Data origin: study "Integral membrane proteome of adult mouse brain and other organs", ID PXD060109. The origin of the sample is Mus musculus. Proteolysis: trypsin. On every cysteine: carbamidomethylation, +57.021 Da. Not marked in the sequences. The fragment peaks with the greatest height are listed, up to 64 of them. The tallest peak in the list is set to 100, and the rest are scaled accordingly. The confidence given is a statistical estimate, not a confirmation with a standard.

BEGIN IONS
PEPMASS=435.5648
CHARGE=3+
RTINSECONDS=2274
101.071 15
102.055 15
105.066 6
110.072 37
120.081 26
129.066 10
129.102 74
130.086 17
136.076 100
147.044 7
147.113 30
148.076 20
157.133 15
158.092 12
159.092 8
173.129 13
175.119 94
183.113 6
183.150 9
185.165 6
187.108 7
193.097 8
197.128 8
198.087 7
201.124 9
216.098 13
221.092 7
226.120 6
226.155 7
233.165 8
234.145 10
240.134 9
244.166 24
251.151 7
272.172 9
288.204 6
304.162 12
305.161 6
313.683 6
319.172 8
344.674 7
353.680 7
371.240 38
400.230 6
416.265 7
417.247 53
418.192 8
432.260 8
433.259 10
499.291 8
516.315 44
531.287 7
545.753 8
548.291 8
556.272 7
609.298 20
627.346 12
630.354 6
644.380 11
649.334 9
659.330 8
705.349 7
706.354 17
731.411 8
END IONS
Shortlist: {"EKGSTASQVLQ(deam)R": "confident"}
Elemental formula: C53H93N17O21 | Calculated monoisotopic mass: 1303.6732 Da | Mass error: -0.5 ppm | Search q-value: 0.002 | Source protein: Solute carrier family 25 member 3 (Slc25a3, Q8VEM8) | Residues: 289-300
Assigned peaks: y1 = 175.12 | y3 = 417.25 | y4 = 516.32 | a1 = 102.06 | immonium Q = 101.07 | y1-NH3 = 158.09 | y2 = 304.16 | y5-NH3 = 627.35 | y5 = 644.38 | b2-H2O = 240.13 | y6 = 731.41 | y4-NH3 = 499.29 | b6-H2O = 556.27